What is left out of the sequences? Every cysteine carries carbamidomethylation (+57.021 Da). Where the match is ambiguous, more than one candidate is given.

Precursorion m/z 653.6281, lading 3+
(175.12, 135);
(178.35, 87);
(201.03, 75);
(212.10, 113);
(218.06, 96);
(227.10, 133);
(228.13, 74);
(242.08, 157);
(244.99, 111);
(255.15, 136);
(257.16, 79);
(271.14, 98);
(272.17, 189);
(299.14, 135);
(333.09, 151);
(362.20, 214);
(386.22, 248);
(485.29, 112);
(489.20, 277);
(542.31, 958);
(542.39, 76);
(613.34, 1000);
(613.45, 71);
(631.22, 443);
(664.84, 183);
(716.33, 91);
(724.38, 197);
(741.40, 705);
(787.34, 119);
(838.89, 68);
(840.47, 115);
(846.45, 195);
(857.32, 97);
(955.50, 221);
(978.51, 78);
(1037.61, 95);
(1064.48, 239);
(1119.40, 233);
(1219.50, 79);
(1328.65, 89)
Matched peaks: 175.12 y1, 212.10 int PN, 218.06 b2, 227.10 int PE, 228.13 int VQ, 255.15 y2-NH3, 271.14 int GVN, 272.17 y2, 299.14 int PNS, 333.09 b3, 386.22 y3, 485.29 y4, 489.20 int PEFD, 542.31 y5, 613.34 y6, 631.22 b6, 664.84 y12²⁺, 716.33 int PEFDVQ, 724.38 y7-NH3, 741.40 y7, 840.47 y8, 857.32 b8, 955.50 y9, 1119.40 b10, 1328.65 y12
Rank 1: GCDPNSPEFDVQAGVNPR 99%
Modifications: only the fixed ones | Calculated monoisotopic mass: 1957.8588 Da | Explained intensity: 78% | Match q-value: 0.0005 | Precursor neutral mass: 1957.862 Da

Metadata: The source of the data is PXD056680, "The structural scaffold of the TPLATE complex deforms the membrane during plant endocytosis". The biological material was derived from Arabidopsis thaliana. The sample was digested using trypsin.